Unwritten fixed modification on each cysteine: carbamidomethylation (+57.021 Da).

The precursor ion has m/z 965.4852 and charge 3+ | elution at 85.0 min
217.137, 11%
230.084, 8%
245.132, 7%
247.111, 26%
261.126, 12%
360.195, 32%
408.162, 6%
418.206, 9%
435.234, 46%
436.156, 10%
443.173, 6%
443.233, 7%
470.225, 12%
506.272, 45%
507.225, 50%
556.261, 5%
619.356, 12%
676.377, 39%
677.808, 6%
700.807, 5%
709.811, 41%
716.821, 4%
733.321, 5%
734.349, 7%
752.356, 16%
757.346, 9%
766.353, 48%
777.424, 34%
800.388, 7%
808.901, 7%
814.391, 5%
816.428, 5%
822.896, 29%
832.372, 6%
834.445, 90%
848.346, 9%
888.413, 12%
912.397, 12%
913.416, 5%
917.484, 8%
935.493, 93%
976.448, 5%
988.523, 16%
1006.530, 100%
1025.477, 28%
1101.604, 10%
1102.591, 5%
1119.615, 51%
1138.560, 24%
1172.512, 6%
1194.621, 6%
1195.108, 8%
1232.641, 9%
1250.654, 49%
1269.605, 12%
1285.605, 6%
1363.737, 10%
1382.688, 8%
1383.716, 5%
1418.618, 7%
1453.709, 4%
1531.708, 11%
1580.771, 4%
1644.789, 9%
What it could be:
1. VM[Oxidation]LM[Oxidation]PEDKPETDLIMIATGTGIAPYR (prob. 0.99)
Modified residues: oxidation on M2 and oxidation on M4
Elemental formula: C126H208N30O41S3
Monoisotopic mass: 2893.4275 Da
Mass error: +2.2 ppm
Matched intensity: 83%
Cleavages seen: 18 of 25
Protein match: ferredoxin--NADP(+) reductase (Esi_0112_0005, D8LCX8)
Location: 224-249
Species: Ectocarpus siliculosus
Residues whose order the peaks leave open: V1-M2, P5-E6, P9-D12, P24-R26
Ion assignments:
- 1006.53: y10
- 935.49: y9
- 834.45: y8
- 1119.62: y11
- 507.23: b4
- 1250.65: y12
- 766.35: b13^2
- 435.23: y3
- 506.27: y4
- 709.81: b12^2
- 676.38: y6
- 777.42: y7
- 360.20: b3
- 822.90: b14^2
- 247.11: b2
- 988.52: y10-18
- 470.23: int PEDK
- 888.41: b15^2
- 619.36: y5
- 261.13: int M[Oxidation]L
- 1531.71: b13
- 217.14: int IM-28
- 1363.74: y13
- 1101.60: y11-18
- 1644.79: b14
- 418.21: y3-17
- 757.35: b13-18^2
- 1232.64: y12-18
- 848.35: b7
- 917.48: y9-18
- 245.13: int IM
- 443.23: b4-64
- 1418.62: b12
- 443.17: int PETD
- 408.16: int M[Oxidation]LM[Oxidation]
- 816.43: y8-18
- 976.45: b8
- 556.26: int PETDL
- 733.32: b6
- 700.81: b12-18^2
- 1102.59: y11-17

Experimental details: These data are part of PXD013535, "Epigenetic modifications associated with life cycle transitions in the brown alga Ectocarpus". The sample material stems from Ectocarpus siliculosus. Sample details: strain: Ec32; material: histones from isolated nuclei; extract: acid-extracted histones, SDS-PAGE gel band, protease digest. Enzyme used for proteolysis: trypsin. Mass spectrometer Q Exactive HF-X, fragmentation HCD.